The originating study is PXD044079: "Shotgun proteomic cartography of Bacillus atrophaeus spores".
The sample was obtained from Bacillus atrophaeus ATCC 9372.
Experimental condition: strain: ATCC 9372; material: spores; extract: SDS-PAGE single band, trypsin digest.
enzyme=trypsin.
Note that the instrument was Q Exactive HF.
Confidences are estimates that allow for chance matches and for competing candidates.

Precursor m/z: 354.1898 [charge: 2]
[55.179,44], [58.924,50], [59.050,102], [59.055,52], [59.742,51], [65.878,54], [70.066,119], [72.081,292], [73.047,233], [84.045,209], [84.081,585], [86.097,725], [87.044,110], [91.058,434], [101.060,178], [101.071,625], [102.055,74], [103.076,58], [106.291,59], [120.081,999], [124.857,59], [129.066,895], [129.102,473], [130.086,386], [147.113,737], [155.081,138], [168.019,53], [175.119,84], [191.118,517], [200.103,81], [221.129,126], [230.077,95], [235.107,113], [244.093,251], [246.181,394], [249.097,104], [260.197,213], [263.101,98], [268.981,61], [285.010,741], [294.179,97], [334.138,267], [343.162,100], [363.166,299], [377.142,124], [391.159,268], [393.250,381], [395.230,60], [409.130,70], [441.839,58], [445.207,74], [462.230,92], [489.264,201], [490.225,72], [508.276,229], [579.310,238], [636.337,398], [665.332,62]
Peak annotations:
ion	m/z
imm. V	72.081
imm. K-NH3	84.081
a2	101.071
imm. F	120.081
b2	129.066
y1-H2O	129.102
y1-NH3	130.086
y1	147.113
b3	200.103
int. DF-CO	235.107
int. GAD	244.093
y2	246.181
int. DF	263.101
int. ADF	334.138
int. GADF	391.159
y3	393.250
y4	508.276
y5	579.310
y6	636.337
Proposed sequence: AGADFVK 99%
Molecular formula: C32H50N8O10
Bonds covered: 6 of 6
Source protein: Deoxyribose-phosphate aldolase (deoC, A0ABM5M2S3)
Taxon: Bacillus atrophaeus
Measured neutral mass: 706.365 Da
Order not shown by the fragments: none